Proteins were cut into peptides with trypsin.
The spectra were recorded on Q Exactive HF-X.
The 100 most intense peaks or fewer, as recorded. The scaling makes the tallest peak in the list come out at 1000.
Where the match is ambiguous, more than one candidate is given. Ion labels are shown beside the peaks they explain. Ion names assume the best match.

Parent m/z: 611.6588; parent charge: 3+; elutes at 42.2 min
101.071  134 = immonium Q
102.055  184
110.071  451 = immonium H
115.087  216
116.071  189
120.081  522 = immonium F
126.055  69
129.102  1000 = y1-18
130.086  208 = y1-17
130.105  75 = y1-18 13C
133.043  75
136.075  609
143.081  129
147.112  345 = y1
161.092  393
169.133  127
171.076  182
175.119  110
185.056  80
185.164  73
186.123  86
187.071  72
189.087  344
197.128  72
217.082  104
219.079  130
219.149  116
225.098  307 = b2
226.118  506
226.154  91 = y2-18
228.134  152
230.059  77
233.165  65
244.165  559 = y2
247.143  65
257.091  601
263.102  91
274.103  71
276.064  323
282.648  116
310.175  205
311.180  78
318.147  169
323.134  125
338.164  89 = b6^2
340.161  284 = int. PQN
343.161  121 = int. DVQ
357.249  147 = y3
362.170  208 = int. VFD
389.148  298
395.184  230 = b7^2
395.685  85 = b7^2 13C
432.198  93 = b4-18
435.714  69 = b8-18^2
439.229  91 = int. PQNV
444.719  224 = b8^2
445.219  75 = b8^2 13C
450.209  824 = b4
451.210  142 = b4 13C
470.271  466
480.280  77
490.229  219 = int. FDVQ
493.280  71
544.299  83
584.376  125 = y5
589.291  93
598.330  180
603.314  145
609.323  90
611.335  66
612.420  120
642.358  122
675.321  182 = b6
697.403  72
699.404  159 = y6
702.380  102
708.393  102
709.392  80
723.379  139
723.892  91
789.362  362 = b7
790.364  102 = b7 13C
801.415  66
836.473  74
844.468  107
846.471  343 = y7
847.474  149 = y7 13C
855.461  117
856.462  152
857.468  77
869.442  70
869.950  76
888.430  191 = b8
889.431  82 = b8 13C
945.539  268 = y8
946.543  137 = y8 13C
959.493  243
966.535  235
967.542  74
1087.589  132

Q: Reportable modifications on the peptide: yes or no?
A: None.

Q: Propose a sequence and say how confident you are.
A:
- HSPQPQNVVFDVQIPK, probability 99%